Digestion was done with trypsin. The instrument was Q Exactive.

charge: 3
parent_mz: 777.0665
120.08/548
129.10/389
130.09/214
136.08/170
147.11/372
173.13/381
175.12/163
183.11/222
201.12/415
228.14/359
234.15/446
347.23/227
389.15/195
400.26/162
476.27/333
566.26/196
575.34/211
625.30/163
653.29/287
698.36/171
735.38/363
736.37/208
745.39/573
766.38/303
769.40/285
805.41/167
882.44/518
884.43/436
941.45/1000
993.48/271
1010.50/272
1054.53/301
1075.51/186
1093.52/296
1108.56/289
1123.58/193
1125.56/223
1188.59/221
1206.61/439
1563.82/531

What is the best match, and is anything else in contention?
{"ISEEVAHPETLLQFC(cam)VEISK": "99%"}

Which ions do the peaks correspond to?
120.08	imm. F
129.10	y1-H2O
130.09	y1-NH3
147.11	y1
173.13	a2
183.11	b2-H2O
201.12	b2
234.15	y2
347.23	y3
389.15	int(C(cam)VE)
476.27	y4
575.34	y5
735.38	y6
766.38	b7
882.44	y7
993.48	y8-NH3
1010.50	y8
1075.51	b10-H2O
1093.52	b10
1108.56	y19^2
1123.58	y9
1188.59	b11-H2O
1206.61	b11
1563.82	y13

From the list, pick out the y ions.
y1, y2, y3, y4, y5, y6, y7, y8, y9, y13 and y19.

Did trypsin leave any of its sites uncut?
None present.

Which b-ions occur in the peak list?
b2, b7, b10 and b11.

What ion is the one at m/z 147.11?
It is y1 at m/z 147.11: the last residue (K), charge 1+.